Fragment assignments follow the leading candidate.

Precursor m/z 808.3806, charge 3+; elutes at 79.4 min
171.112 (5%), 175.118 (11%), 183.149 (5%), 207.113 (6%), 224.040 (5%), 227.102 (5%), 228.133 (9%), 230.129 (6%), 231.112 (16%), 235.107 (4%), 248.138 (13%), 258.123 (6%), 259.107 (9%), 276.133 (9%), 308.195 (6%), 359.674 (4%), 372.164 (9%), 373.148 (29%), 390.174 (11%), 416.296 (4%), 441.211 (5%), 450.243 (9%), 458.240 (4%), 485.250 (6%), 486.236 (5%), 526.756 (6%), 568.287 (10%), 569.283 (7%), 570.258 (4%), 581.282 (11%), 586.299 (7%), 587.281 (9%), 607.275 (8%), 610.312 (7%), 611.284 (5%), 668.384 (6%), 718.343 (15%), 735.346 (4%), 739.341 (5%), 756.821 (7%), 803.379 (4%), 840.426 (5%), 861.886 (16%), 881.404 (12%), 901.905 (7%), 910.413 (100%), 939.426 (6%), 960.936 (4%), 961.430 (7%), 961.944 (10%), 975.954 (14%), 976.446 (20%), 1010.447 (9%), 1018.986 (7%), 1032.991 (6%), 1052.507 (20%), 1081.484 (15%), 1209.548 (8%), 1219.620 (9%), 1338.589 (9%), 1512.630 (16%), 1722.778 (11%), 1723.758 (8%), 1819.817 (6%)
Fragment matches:
* 175.12 = y_1
* 228.13 = internal NL
* 248.14 = a_2
* 258.12 = b_2-H2O
* 259.11 = b_2-NH3
* 276.13 = b_2
* 308.20 = internal PPI
* 359.67 = y_5^2+
* 372.16 = b_3-H2O
* 373.15 = b_3-NH3
* 390.17 = b_3
* 441.21 = y_6^2+
* 450.24 = y_3
* 485.25 = b_4-H2O
* 486.24 = b_4-NH3
* 581.28 = y_4
* 586.30 = b_5-H2O
* 587.28 = b_5-NH3
* 611.28 = internal PPIC(+71.04)E
* 718.34 = y_5
* 739.34 = internal PPIC(+71.04)EQ
* 756.82 = y_11^2+
* 861.89 = y_13^2+
* 881.40 = y_6
* 901.91 = y_14-NH3^2+
* 910.41 = y_14^2+
* 960.94 = y_15^2+
* 961.43 = y_15^2+ iso1
* 1010.45 = y_7
* 1081.48 = y_8
* 1209.55 = y_9
* 1338.59 = y_10
* 1512.63 = y_11
* 1722.78 = y_13
* 1819.82 = y_14
Possible identities:
1. QFNLTPPIC(+71.04)EQAEYHMFQR: near certain
Modified residues: propionamide on C9; Formula: C108H159N29O31S2; Bond coverage: 15 of 18; From protein: Voltage-gated potassium channel subunit beta-2 (KCNAB2, Q13303); Residues: 204-222; Precursor neutral mass: 2422.120 Da; Residues whose order the peaks leave open: Q1-F2, P7-I8, F17-Q18

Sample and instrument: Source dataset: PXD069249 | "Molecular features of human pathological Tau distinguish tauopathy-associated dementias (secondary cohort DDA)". Organism of origin: Homo sapiens. Digestion of the proteins employed trypsin. Setup: Q Exactive HF, HCD.